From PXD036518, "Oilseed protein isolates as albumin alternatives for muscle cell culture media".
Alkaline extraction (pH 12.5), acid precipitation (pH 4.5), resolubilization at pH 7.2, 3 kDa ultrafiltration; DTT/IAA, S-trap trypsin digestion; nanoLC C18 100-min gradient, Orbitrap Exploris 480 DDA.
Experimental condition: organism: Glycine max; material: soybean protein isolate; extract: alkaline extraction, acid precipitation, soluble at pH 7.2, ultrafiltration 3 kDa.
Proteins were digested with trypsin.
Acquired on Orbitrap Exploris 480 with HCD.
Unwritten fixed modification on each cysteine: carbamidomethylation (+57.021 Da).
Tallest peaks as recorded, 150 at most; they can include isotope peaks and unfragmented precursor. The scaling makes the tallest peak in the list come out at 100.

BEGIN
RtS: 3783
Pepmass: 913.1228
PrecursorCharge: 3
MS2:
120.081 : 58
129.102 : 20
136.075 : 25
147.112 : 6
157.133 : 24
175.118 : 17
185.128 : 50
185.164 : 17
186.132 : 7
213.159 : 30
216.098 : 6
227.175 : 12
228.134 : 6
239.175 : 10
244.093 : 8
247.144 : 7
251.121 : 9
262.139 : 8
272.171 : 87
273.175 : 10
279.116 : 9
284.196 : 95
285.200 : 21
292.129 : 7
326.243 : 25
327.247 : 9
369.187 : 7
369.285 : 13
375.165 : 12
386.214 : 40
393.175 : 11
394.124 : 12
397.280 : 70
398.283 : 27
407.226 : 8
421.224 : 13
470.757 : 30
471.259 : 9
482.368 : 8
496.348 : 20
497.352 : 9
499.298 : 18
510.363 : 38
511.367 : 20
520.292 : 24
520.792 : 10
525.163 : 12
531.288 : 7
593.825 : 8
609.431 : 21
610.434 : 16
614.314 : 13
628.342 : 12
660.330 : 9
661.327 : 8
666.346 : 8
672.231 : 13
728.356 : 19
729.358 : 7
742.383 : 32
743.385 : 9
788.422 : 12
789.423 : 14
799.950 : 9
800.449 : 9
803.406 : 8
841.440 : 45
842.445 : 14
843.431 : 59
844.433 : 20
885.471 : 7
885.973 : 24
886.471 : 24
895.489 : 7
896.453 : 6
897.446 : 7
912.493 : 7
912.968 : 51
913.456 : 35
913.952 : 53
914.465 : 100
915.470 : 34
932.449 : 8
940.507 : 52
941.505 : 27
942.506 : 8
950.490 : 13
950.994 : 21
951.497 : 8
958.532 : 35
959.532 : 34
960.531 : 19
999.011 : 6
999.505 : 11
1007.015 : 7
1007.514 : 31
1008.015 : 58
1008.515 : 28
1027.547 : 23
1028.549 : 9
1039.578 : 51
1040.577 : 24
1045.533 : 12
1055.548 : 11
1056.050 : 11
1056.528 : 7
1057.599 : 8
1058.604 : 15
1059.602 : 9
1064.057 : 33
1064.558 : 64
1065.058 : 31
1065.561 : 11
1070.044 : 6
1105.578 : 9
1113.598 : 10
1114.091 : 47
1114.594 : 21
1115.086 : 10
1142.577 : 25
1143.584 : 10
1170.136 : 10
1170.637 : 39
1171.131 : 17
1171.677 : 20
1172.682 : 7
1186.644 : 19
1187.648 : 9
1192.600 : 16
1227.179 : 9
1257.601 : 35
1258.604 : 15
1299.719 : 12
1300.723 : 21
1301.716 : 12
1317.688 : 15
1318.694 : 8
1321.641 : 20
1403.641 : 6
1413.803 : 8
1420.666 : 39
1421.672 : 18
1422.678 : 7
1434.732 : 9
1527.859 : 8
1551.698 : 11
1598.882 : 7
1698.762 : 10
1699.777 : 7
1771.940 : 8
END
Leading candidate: GGLKEENIVVFMYDDIATNELNPR (confident, 99%)
Formula: C120H189N31O40S | Calculated mass: 2736.3429 Da | Precursor error: +1.3 ppm | Explained intensity: 36% | Precursor neutral mass: 2736.347 Da
Assigned peaks: 272.171 = y2, 843.431 = y7, 120.081 = Imm-F, 940.507 = b9, 1039.578 = b10, 841.440 = b8, 386.214 = y3, 1420.666 = y12, 1257.601 = y11, 742.383 = y6, 470.757 = b9(2+), 941.505 = b9 isotope, 136.075 = Imm-Y, 1142.577 = y10, 1040.577 = b10 isotope, 520.292 = b10(2+), 1027.547 = y9, 844.433 = y7 isotope, 728.356 = b7, 1186.644 = b11, 1421.672 = y12 isotope, 499.298 = y4, 175.118 = y1, 1258.604 = y11 isotope, 1317.688 = b12, 842.445 = b8 isotope, 421.224 = b8(2+), 614.314 = b6, 394.124 = internal YDD, 628.342 = y5, 525.163 = internal MYDD, 1551.698 = y13, 1698.762 = y14, 273.175 = y2 isotope, 1143.584 = y10 isotope, 520.792 = b10(2+) isotope, 743.385 = y6 isotope, 1028.549 = y9 isotope, 471.259 = b9(2+) isotope, 1187.648 = b11 isotope, 1318.694 = b12 isotope, 942.506 = b9 2nd isotope, 593.825 = b11(2+), 897.446 = y8-17, 1422.678 = y12 2nd isotope, 369.187 = y3-17, 729.358 = b7 isotope, 1699.777 = y14 isotope, 1403.641 = y12-17, 896.453 = y8-18, 228.134 = b3